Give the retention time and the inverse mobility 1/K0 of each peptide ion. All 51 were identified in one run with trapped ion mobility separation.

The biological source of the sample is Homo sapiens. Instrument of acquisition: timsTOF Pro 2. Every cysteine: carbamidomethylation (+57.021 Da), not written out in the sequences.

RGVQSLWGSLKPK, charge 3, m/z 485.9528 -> 1/K0 0.854, RT 54.4 min
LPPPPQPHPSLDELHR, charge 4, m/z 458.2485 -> 1/K0 0.835, RT 54.7 min
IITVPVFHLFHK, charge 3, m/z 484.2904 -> 1/K0 0.839, RT 78.3 min
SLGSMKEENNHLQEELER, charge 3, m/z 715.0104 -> 1/K0 0.975, RT 49.6 min
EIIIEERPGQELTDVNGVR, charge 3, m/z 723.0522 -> 1/K0 0.999, RT 65.7 min
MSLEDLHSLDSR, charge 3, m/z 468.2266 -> 1/K0 0.837, RT 61.4 min
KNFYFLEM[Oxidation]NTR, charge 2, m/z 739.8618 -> 1/K0 1.040, RT 55.9 min
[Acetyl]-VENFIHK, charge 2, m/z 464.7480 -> 1/K0 0.818, RT 51.4 min
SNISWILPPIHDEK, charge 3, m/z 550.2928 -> 1/K0 0.840, RT 75.5 min
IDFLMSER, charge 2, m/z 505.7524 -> 1/K0 0.878, RT 64.5 min
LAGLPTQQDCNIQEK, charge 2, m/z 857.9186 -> 1/K0 1.092, RT 53.5 min
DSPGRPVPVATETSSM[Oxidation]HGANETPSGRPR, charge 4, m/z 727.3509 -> 1/K0 0.973, RT 34.7 min
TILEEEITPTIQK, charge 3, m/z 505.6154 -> 1/K0 0.817, RT 67.3 min
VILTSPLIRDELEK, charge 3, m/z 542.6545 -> 1/K0 0.879, RT 70.2 min
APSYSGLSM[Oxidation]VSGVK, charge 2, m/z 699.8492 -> 1/K0 1.006, RT 54.2 min
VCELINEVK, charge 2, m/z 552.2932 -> 1/K0 0.911, RT 53.9 min
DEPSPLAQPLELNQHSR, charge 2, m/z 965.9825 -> 1/K0 1.146, RT 69.8 min
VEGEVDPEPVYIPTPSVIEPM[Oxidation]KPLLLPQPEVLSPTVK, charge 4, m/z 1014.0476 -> 1/K0 1.220, RT 98.7 min
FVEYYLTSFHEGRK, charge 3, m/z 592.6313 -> 1/K0 0.876, RT 59.5 min
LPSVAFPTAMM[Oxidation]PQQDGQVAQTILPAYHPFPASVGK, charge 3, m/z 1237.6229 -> 1/K0 1.175, RT 93.3 min
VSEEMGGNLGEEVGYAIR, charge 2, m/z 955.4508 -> 1/K0 1.128, RT 72.3 min
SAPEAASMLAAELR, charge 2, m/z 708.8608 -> 1/K0 1.074, RT 73.4 min
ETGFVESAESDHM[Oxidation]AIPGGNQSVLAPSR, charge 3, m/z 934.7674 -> 1/K0 1.042, RT 63.2 min
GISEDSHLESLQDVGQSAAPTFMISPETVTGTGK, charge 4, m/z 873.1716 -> 1/K0 1.068, RT 85.8 min
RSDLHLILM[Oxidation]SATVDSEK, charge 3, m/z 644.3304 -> 1/K0 0.971, RT 58.8 min
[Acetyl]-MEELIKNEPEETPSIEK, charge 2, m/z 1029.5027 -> 1/K0 1.184, RT 35.9 min
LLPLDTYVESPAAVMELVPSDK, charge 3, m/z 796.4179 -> 1/K0 1.080, RT 101.9 min
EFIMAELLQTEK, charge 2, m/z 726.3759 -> 1/K0 1.032, RT 85.3 min
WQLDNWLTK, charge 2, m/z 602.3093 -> 1/K0 0.924, RT 80.1 min
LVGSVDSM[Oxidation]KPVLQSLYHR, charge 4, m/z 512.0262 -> 1/K0 0.835, RT 58.5 min
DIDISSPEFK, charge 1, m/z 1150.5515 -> 1/K0 1.422, RT 63.3 min
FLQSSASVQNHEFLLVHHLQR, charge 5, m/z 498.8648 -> 1/K0 0.834, RT 59.3 min
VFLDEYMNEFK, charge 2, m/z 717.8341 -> 1/K0 1.034, RT 82.9 min
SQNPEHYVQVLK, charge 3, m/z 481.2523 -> 1/K0 0.795, RT 49.5 min
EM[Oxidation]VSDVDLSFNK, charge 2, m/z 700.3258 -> 1/K0 1.002, RT 60.2 min
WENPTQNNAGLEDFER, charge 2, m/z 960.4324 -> 1/K0 1.136, RT 65.7 min
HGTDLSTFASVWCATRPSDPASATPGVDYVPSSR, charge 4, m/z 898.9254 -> 1/K0 1.065, RT 81.4 min
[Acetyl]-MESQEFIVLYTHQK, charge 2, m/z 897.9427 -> 1/K0 1.191, RT 82.6 min
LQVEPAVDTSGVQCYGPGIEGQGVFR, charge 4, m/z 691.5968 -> 1/K0 1.012, RT 80.1 min
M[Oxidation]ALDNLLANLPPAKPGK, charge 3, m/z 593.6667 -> 1/K0 0.865, RT 75.3 min
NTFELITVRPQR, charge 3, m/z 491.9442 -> 1/K0 0.834, RT 60.3 min
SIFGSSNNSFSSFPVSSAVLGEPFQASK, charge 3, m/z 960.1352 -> 1/K0 1.167, RT 97.6 min
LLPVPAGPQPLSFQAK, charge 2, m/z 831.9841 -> 1/K0 1.133, RT 79.1 min
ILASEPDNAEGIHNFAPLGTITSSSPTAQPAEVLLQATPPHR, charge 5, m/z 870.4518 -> 1/K0 1.115, RT 88.9 min
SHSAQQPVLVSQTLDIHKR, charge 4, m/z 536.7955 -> 1/K0 0.833, RT 45.6 min
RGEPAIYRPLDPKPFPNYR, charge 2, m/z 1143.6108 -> 1/K0 1.282, RT 57.3 min
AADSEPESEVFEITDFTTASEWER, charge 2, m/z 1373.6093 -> 1/K0 1.344, RT 95.7 min
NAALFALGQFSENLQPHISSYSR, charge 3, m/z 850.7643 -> 1/K0 1.042, RT 88.5 min
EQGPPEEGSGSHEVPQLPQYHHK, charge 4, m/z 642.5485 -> 1/K0 0.951, RT 42.9 min
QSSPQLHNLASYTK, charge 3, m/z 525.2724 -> 1/K0 0.784, RT 44.4 min
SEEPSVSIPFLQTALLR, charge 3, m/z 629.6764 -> 1/K0 0.860, RT 99.8 min